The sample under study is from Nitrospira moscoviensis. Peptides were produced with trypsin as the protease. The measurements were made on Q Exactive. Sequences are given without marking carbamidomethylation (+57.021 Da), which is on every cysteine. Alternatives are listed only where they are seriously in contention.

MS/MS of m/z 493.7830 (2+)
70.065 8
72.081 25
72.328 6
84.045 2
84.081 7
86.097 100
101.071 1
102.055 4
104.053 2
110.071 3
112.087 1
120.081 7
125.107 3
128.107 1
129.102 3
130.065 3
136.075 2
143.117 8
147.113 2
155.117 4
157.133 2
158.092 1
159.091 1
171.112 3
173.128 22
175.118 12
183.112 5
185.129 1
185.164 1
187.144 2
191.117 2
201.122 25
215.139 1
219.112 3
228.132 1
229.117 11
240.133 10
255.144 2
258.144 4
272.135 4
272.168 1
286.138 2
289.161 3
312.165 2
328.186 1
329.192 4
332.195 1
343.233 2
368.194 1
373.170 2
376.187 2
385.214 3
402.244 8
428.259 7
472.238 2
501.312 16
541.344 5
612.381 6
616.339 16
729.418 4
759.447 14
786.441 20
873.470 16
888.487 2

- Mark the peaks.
  175.118 is y1+ +R, 289.161 is y2+ +N, 402.244 is y3+ +L, 501.312 is y4+ +V, 616.339 is y5+ +D, 729.418 is y6+ +L, 786.441 is y7+ +G, 873.470 is y8+ +S, 201.122 is b2+ +LS, 258.144 is b3+ +G, 158.092 is y1-NH3+, 272.135 is y2-NH3+, 385.214 is y3-NH3+, 183.112 is b2-H2O+, 240.133 is b3-H2O+, 173.128 is a2+, 143.117 is internal GL-CO, 171.112 is internal GL, 228.132 is internal LN, 229.117 is internal LD, 286.138 is internal GLD, 328.186 is internal LDV, 373.170 is internal SGLD, 72.081 is immonium V, 86.097 is immonium L/I, 112.087 is immonium R-NH3

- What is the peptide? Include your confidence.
  LSGLDVLNR, 99%

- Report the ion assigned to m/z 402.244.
  m/z 402.244 is labelled y3+, which refers to the last 3 residues (LNR), charge 1+.

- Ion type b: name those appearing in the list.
  b2 and b3.

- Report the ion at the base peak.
  m/z 86.097 is due to immonium L/I, that is, the immonium ion of leucine or isoleucine.